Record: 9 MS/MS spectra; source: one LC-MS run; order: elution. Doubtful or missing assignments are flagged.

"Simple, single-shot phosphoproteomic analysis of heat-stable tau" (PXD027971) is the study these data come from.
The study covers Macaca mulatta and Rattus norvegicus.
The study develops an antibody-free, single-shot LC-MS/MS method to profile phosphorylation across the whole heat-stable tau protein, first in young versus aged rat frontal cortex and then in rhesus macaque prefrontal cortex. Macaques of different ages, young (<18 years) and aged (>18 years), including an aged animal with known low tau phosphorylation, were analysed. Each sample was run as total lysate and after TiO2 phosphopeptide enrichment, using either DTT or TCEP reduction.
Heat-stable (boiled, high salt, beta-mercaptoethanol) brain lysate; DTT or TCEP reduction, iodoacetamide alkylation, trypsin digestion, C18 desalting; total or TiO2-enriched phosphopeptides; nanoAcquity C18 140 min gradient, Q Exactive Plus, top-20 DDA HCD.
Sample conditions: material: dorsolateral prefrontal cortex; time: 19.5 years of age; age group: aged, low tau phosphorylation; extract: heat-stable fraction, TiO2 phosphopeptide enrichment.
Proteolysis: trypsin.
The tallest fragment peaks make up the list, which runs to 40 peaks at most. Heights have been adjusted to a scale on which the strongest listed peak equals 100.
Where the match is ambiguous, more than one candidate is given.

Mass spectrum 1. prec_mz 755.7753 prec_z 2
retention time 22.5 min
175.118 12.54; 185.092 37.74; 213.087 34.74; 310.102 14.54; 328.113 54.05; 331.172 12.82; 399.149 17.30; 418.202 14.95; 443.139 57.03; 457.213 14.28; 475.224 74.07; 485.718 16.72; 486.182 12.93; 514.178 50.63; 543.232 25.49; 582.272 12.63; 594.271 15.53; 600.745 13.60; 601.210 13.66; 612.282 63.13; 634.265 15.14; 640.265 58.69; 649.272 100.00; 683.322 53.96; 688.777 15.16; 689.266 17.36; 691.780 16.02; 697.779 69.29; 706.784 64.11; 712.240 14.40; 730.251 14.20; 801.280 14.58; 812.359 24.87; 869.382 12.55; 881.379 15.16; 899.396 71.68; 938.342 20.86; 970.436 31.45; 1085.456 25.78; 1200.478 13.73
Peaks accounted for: 175.118 is y1 +R, 213.087 is b2 +DP, 328.113 is b3 +D, 443.139 is b4 +D, 514.178 is b5 +A, 601.210 is b6 +S, 730.251 is b7 +E, 801.280 is b8 +A, 938.342 is b9 +H, 331.172 is y3-98, 418.202 is y4-98, 475.224 is y5-98, 612.282 is y6-98, 683.322 is y7-98, 812.359 is y8-98, 899.396 is y9-98, 970.436 is y10-98, 485.718 is y10-98^2+, 1085.456 is y11-98, 543.232 is y11-98^2+, 1200.478 is y12-98, 600.745 is y12-98^2+, 649.272 is y13-98^2+, 310.102 is b3-18, 712.240 is b7-18, 185.092 is a2, 486.182 is a5, 706.784 is precursor-98^2+, 399.149 is internal-PDDA
First choice: DPDDASEAHGSSS(ph)R (about even); alternatively DPDDASEAHGSS(ph)SR (less likely); alternatively DPDDASEAHGS(ph)SSR (less likely)

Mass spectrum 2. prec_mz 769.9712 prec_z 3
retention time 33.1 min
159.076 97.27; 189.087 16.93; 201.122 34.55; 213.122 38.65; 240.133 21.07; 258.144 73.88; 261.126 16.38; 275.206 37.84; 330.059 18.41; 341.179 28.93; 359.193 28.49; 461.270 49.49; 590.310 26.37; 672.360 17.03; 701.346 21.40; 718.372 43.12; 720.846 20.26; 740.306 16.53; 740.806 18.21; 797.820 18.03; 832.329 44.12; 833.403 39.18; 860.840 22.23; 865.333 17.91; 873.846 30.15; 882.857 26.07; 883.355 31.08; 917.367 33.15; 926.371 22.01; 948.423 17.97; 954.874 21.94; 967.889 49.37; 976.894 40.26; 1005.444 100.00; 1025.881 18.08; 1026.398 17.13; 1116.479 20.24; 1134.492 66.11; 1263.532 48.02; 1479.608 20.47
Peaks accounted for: 275.206 is y2 +KK, 461.270 is y4 +GE, 590.310 is y5 +E, 718.372 is y6 +Q, 833.403 is y7 +D, 948.423 is y8 +D, 1005.444 is y9 +G, 1134.492 is y10 +E, 1263.532 is y11 +E, 1479.608 is y13 +SE, 740.306 is y13^2+, 797.820 is y14^2+ +D, 1025.881 is y18^2+, 159.076 is b2 +TG, 258.144 is b3 +V, 359.193 is b4 +T, 701.346 is y6-17, 1116.479 is y10-18, 832.329 is y15-98^2+, 882.857 is y16-98^2+, 926.371 is y17-98^2+, 976.894 is y18-98^2+, 240.133 is b3-18, 341.179 is b4-18, 189.087 is internal-TS, 201.122 is internal-VT, 740.806 is y13^2+ 13C, 883.355 is y16-98^2+ 13C
First choice: TGVTSTS(ph)DSEEEGDDQEGEKK (highly likely); alternatively TGVTST(ph)SDSEEEGDDQEGEKK (less likely)
Backbone bonds with an ion: 14 of 20

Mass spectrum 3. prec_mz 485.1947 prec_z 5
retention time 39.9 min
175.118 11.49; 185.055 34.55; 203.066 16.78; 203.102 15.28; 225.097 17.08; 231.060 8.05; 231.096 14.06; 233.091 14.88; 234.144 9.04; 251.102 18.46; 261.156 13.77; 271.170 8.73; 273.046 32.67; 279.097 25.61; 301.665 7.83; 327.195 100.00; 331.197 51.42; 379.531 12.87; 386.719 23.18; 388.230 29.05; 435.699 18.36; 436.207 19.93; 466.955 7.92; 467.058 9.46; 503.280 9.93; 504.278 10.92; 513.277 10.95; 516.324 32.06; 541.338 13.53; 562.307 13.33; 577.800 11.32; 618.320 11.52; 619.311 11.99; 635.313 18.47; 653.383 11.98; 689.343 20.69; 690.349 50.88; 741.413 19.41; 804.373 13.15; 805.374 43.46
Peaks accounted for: 175.118 is y1 +R, 388.230 is y3 +NV, 516.324 is y4 +K, 653.383 is y5 +H, 327.195 is y5^2+, 513.277 is y8^2+ +KED, 577.800 is y9^2+ +E, 635.313 is y10^2+ +D, 231.060 is b2 +DD, 203.066 is a2
First choice: DDSHS(ph)AEDSEDEKEDHKNVR (about even); alternatively DDS(ph)HSAEDSEDEKEDHKNVR (less likely); alternatively DDSHSAEDS(ph)EDEKEDHKNVR (less likely)

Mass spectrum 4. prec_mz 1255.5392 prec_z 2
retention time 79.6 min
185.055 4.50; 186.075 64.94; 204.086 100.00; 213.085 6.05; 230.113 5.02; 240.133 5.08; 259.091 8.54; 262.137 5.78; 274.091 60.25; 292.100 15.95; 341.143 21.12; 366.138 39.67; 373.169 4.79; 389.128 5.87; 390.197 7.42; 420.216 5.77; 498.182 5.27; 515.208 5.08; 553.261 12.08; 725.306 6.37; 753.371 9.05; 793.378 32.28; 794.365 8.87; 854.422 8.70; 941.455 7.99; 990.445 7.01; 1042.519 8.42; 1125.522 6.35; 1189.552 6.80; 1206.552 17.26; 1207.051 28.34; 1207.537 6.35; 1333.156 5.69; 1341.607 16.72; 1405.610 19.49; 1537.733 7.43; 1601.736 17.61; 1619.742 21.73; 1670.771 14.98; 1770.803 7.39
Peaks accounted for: 262.137 is y2 +DK, 390.197 is y3 +Q, 553.261 is y4 +Y, 753.371 is y6 +SL, 854.422 is y7 +T, 941.455 is y8 +S, 1189.552 is y10 +M(ox)T, 1405.610 is y12 +SE, 1601.736 is y14 +PV, 515.208 is b5, 373.169 is y3-17, 1341.607 is y12-64, 1537.733 is y14-64, 1670.771 is y15-98, 498.182 is b5-17, 725.306 is b7-17, 1206.552 is precursor-98^2+, 341.143 is internal-PDQ, 1207.051 is precursor-98^2+ 13C
First choice: QSSPDQVS(ph)PVSEM(ox)TSTSLYQDK (almost certain)
Backbone bonds with an ion: 10 of 21
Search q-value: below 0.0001

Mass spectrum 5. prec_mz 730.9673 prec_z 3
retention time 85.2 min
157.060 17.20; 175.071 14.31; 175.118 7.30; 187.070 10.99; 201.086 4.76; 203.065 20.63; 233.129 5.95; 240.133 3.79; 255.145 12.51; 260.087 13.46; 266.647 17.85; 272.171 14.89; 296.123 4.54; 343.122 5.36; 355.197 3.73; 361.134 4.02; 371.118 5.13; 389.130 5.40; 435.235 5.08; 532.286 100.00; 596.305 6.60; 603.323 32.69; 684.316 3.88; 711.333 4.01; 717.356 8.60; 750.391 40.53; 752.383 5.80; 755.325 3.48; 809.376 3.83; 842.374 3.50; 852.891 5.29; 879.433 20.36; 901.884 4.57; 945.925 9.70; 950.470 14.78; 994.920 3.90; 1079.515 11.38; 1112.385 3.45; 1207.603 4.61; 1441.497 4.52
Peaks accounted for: 175.118 is y1 +R, 272.171 is y2 +P, 435.235 is y3 +Y, 532.286 is y4 +P, 266.647 is y4^2+, 603.323 is y5 +A, 750.391 is y6 +F, 879.433 is y7 +E, 950.470 is y8 +A, 1079.515 is y9 +E, 1207.603 is y10 +K, 717.356 is y12^2+ +PE, 901.884 is y15^2+ +SDS(ph), 994.920 is y17^2+ +GE, 203.065 is b2 +SD, 260.087 is b3 +G, 389.130 is b4 +E, 1112.385 is b10, 1441.497 is b13 +EAE, 255.145 is y2-17, 809.376 is y14-98^2+, 852.891 is y15-98^2+, 945.925 is y17-98^2+, 371.118 is b4-18, 175.071 is a2, 361.134 is a4, 187.070 is internal-GE, 201.086 is internal-EA, 355.197 is internal-PEK, 684.316 is internal-PEKEAE
First choice: SDGESDS(ph)PEKEAEFAPYPR (almost certain)
Backbone bonds with an ion: 14 of 18
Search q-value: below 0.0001

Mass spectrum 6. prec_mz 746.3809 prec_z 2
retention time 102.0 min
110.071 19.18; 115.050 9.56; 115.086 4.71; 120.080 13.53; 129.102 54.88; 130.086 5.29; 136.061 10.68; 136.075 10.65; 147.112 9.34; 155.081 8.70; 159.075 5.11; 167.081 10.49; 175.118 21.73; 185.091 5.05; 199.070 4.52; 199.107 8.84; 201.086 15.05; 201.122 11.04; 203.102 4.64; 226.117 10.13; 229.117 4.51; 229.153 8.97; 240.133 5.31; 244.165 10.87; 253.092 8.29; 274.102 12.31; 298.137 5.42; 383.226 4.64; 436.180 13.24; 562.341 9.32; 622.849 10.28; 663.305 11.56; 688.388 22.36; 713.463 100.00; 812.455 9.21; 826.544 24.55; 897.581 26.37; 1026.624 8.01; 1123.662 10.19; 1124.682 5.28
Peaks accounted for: 175.118 is y1 +R, 713.463 is y6, 826.544 is y7 +L, 897.581 is y8 +A, 1026.624 is y9 +E, 562.341 is y10^2+ +P, 115.050 is b2 +GG, 298.137 is internal-PEA
First choice: GGSS(ph)PEALPSLLKR (more likely than not); alternatively GGS(ph)SPEALPSLLKR (less likely)

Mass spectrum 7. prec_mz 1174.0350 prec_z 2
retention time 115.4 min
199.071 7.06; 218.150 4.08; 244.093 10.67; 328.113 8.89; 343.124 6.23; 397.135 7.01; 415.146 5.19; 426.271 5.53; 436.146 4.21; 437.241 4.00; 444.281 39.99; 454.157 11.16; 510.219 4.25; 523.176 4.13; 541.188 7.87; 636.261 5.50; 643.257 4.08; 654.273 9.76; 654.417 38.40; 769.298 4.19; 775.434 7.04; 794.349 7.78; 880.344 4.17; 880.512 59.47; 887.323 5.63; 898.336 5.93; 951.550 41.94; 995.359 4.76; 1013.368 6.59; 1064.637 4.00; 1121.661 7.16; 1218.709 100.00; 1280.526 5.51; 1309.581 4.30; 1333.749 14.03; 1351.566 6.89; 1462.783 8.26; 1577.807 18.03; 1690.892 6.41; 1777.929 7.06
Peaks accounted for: 444.281 is y4, 654.417 is y6 +PL, 880.512 is y8 +PE, 951.550 is y9 +A, 1064.637 is y10 +L, 1121.661 is y11 +G, 1218.709 is y12 +P, 1333.749 is y13 +D, 1462.783 is y14 +E, 1577.807 is y15 +D, 1690.892 is y16 +L, 1777.929 is y17 +S, 426.271 is y4-18, 343.124 is b4-98, 437.241 is internal-PEPL
First choice: GSS(ph)EESLDEDPGLAPEPLPTVK (about even); alternatively GS(ph)SEESLDEDPGLAPEPLPTVK (less likely); alternatively GSSEES(ph)LDEDPGLAPEPLPTVK (less likely)

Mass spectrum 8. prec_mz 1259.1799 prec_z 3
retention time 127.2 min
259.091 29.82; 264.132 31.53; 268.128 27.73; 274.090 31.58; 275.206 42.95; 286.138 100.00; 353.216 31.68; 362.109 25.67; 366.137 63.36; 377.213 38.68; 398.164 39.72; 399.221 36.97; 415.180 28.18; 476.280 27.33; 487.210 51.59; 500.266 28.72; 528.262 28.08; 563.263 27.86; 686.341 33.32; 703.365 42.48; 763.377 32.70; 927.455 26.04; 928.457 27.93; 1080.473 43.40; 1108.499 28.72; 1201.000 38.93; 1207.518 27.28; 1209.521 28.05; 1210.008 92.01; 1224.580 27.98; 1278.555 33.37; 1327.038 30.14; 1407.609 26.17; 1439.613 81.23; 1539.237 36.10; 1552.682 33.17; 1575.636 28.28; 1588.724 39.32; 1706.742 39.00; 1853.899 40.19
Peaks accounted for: 275.206 is y2 +KK, 703.365 is y6, 1080.473 is y9 +MMD, 1209.521 is y10 +E, 1439.613 is y12 +TE, 1552.682 is y13 +I, 1327.038 is y23^2+, 286.138 is b3 +EGV, 399.221 is b4 +I, 528.262 is b5 +E, 686.341 is y6-17, 1575.636 is y28-98^2+, 268.128 is b3-18, 500.266 is a5
First choice: EGVIEPDTDS(ph)PQEMGDENAEITEEMMDQANDKK (more likely than not); alternatively EGVIEPDT(ph)DSPQEMGDENAEITEEMMDQANDKK (less likely)

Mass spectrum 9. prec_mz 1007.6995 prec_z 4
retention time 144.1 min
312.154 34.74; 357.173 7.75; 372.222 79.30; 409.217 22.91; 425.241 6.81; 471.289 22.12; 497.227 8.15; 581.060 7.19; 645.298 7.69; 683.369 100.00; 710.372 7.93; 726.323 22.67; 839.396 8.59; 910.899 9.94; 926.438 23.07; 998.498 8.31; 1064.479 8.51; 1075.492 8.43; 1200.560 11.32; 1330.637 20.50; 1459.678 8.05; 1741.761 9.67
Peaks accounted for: 372.222 is y3 +PQK, 471.289 is y4 +V, 683.369 is y6 +PD, 998.498 is y9 +DSI, 1200.560 is y11 +SD, 357.173 is b3 +VEQ, 1330.637 is b12, 1459.678 is b13 +E, 312.154 is internal-VPD
First choice: VEQPVPDHSELVEDSS(ph)PDSEPVDLFSDDSIPDVPQK (less likely); alternatively VEQPVPDHSELVEDSSPDS(ph)EPVDLFSDDSIPDVPQK (less likely); alternatively VEQPVPDHSELVEDS(ph)SPDSEPVDLFSDDSIPDVPQK (less likely)